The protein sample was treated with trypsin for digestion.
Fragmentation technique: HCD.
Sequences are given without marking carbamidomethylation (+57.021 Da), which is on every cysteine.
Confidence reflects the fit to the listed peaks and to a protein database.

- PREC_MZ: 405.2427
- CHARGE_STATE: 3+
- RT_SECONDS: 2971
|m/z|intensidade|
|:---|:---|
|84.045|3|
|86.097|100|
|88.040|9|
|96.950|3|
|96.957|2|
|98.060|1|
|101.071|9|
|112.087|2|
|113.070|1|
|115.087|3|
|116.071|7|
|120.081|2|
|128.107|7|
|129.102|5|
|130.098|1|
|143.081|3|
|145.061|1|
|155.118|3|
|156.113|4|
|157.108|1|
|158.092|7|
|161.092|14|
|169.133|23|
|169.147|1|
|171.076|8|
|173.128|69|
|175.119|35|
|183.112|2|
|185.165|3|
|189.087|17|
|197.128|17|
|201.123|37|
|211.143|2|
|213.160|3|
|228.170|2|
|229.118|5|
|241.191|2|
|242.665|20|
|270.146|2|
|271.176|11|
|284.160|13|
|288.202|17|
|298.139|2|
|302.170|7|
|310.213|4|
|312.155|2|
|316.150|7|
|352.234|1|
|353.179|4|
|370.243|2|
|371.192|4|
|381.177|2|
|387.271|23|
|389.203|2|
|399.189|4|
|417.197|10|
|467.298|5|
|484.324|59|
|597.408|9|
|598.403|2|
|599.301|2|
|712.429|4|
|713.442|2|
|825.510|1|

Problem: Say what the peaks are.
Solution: immonium L/I 86.097; a2 173.128; y4 484.324; b2 201.123; y1 175.119; y3 387.271; int PV-CO 169.133; y4 2+ 242.665; int TS 189.087; y2 288.202; int PV 197.128; int TS-CO 161.092; b3-H2O 284.160; y2-NH3 271.176; int TSLD 417.197; y5 597.408; immonium D 88.040; int TS-H2O 171.076; y1-NH3 158.092; int SLD 316.150; b3 302.170; int LD 229.118; y4-NH3 467.298; y6 712.429; b4-H2O 371.192; int LPV 310.213; int VL-CO 185.165; int VL 213.160; y3-NH3 370.243; b2-H2O 183.112; b4 389.203; immonium R-NH3 112.087; int LP 211.143; b6-H2O 599.301; int SLD-H2O 298.139; y1-H2O 157.108; y7 825.510

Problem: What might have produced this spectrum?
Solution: TVTSLDLPVLR (secure)

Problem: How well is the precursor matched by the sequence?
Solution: Theoretical m/z = 405.2432, thus error = -1.2 ppm.

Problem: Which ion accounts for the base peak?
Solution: The peak at m/z 86.097 is immonium L/I: the immonium ion of leucine or isoleucine.

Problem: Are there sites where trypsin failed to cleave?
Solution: Count: 0.